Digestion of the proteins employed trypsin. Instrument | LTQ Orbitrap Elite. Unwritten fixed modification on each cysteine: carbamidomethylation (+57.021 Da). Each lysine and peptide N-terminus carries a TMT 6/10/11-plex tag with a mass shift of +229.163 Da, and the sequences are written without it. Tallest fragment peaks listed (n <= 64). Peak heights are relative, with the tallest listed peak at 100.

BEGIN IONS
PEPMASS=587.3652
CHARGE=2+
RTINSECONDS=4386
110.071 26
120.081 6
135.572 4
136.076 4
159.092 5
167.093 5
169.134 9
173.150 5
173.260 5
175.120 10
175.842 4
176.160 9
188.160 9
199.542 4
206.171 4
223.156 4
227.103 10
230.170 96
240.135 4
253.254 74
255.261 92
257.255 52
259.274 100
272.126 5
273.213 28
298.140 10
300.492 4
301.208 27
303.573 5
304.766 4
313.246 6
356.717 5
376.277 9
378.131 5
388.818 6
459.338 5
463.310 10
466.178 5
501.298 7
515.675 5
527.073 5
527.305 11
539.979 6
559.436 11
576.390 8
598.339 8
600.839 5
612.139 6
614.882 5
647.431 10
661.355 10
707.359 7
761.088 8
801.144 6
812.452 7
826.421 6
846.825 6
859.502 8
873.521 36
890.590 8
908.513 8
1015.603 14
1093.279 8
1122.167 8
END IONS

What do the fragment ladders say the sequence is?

The precursor ion (m/z 587.3652, charge 2+) has a neutral mass of 1172.716 Da.

y ions, from the C-terminus, starting at water plus a proton (19.018):
y1 376.277: +357.259 = K(+229.16)
y2 463.310: +87.033 = S
y3 576.390: +113.080 = L/I
y4 647.431: +71.041 = A
y6 873.521: +226.090 = possibly E + P (order not shown)
MH+ exceeds the last y ion by 300.20, corresponding to A with the terminal +229.16

Reading the b ions from the N-terminus, with a proton (1.007) as the start:
b1 301.208: +300.201 = A with the terminal +229.16
b3 527.305: +226.097 = possibly E + P (order not shown)
b4 598.339: +71.034 = A
Gap between the last b ion and the whole peptide (MH+, less water): 557.37 = an unresolved gap

Sequence with mass gaps: A[gap 226.097]ALSK. Any L could be I.

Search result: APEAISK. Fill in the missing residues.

PE weighs 226.095, for the gap of 226.097.
Whole peptide: calculated 1172.717 Da, measured 1172.716.

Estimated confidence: very strong, 98%
Ion assignments: 376.28 = y1, 463.31 = y2, 576.39 = y3, 647.43 = y4, 873.52 = y6, 301.21 = b1, 527.31 = b3, 598.34 = b4, 273.21 = a1, 230.17 = cleaved tag